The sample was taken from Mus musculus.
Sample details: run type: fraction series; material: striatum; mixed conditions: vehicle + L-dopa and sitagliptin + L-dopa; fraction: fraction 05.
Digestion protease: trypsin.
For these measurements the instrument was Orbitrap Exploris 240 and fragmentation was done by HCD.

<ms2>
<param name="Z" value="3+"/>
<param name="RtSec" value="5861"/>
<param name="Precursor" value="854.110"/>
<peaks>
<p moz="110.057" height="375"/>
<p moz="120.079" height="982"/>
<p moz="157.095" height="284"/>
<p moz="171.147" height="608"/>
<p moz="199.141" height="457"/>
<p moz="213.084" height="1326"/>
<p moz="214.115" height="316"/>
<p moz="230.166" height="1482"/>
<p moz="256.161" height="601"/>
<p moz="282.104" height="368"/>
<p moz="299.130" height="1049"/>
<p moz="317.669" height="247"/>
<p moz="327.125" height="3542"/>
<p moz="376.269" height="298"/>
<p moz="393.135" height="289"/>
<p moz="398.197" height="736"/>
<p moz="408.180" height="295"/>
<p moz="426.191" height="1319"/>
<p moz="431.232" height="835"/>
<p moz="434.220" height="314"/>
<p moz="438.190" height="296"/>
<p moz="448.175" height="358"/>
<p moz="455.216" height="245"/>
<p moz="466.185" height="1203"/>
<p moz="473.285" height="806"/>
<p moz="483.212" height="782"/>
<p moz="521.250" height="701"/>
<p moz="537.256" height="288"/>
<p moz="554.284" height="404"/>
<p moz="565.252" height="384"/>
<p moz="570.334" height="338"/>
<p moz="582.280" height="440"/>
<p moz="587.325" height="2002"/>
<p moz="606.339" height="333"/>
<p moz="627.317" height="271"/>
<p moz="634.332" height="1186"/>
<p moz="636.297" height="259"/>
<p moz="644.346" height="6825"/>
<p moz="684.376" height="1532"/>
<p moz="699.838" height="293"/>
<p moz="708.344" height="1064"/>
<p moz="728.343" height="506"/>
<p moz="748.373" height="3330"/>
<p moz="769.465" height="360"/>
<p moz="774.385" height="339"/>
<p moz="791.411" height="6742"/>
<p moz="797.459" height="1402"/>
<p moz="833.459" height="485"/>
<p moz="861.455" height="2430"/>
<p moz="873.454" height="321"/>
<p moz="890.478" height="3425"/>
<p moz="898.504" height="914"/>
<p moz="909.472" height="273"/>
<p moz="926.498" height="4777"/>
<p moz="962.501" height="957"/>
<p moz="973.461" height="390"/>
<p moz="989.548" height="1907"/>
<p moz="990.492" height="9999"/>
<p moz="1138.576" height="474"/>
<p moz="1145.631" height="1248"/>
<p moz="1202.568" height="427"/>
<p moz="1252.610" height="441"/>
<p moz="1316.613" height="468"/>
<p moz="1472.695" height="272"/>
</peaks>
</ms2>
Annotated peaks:
m/z 990.492: b7
m/z 644.346: y4
m/z 791.411: y5
m/z 926.498: b7-CH4SO
m/z 327.125: int(PDN)
m/z 890.478: y6
m/z 748.373: b5
m/z 861.455: b6
m/z 587.325: y3
m/z 989.548: y7
m/z 684.376: b5-CH4SO
m/z 230.166: intact tag
m/z 797.459: b6-CH4SO
m/z 213.084: int(PD)
m/z 426.191: int(PDNV)
m/z 1145.631: y9
m/z 634.332: b4
m/z 120.079: imm F
m/z 962.501: a7
m/z 473.285: y2
m/z 483.212: int(PDNVG)
m/z 521.250: b3
m/z 171.147: int(VV-CO)
m/z 256.161: int(VGV)
m/z 833.459: a6
m/z 1138.576: b9-CH4SO
m/z 1316.613: b10
m/z 199.141: int(VV)
m/z 1252.610: b10-CH4SO
m/z 582.280: int(PDNVGV)
m/z 1202.568: b9
m/z 973.461: b7-NH3
m/z 774.385: y5-NH3
m/z 570.334: b4-CH4SO
m/z 606.339: a4
m/z 873.454: y6-NH3
m/z 214.115: int(NV)
m/z 434.220: b2
m/z 376.269: y1
m/z 157.095: int(VG)
m/z 1472.695: b12
m/z 627.317: y4-NH3
Best match: [TMT6plex]-GM[Oxidation]SLNLEPDNVGVVVFGND[Dehydrated]K[TMT6plex] (90%)
Modified residues: a TMT 6/10/11-plex tag on the N-terminus, oxidation on M2, dehydration on D19 and a TMT 6/10/11-plex tag on K20
Calculated mass: 2559.3409 Da
Explained intensity: 86%
Cleavages seen: 17 of 19
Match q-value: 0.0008
Protein: ATP synthase F(1) complex subunit alpha, mitochondrial (Atp5f1a, Q03265)
Position in protein: 104-123
Measured neutral mass: 2559.308 Da